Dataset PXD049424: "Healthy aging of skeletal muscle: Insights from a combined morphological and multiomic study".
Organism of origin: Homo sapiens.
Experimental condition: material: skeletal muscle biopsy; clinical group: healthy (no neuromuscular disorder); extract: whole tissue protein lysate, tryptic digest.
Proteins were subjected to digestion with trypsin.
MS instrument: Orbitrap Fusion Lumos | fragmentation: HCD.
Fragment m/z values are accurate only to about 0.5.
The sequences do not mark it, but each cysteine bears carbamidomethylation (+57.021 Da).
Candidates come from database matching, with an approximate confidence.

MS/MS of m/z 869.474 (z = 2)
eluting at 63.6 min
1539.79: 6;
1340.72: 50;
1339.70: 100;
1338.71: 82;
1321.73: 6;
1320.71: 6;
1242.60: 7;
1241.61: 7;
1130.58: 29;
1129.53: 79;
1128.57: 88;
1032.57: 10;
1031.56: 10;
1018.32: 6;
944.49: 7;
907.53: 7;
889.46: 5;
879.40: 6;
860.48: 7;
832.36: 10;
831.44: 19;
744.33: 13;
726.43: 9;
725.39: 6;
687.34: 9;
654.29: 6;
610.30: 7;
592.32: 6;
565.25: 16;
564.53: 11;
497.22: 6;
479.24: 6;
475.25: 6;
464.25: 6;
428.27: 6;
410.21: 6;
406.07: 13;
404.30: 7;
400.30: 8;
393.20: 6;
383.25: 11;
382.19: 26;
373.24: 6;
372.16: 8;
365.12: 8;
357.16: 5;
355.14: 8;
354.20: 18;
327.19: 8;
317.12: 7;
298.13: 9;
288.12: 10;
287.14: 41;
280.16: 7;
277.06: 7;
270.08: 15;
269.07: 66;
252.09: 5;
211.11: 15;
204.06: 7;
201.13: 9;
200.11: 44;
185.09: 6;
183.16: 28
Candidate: AQSLPLPSLSGPDASLGK (almost certain)
Molecular formula: C76H128N20O26
Calculated monoisotopic mass: 1736.9309 Da
Protein: Isoform 2 of Spectrin beta chain, erythrocytic (SPTB, P11277-2)
Protein positions: 2297-2314
Observed mass: 1736.933 Da
Identified fragments: 183.16 (b2-NH3); 200.11 (b2); 204.06 (y2); 269.07 (b3-H2O); 287.14 (b3); 317.12 (y3); 372.16 (a4); 382.19 (b4-H2O); 400.30 (b4); 404.30 (y4); 475.25 (y5); 479.24 (b5-H2O); 497.22 (b5); 565.25 (y12²⁺); 592.32 (b6-H2O); 610.30 (b6); 687.34 (y7); 726.43 (y8-H2O or y15²⁺); 744.33 (y8); 831.44 (y9); 832.36 (y9 iso1); 860.48 (precursor-H2O²⁺); 889.46 (b9-H2O); 907.53 (b9); 944.49 (y10); 1031.56 (y11); 1128.57 (y12); 1129.53 (y12 iso1); 1241.61 (y13); 1242.60 (y13 iso1); 1320.71 (y14-H2O); 1338.71 (y14)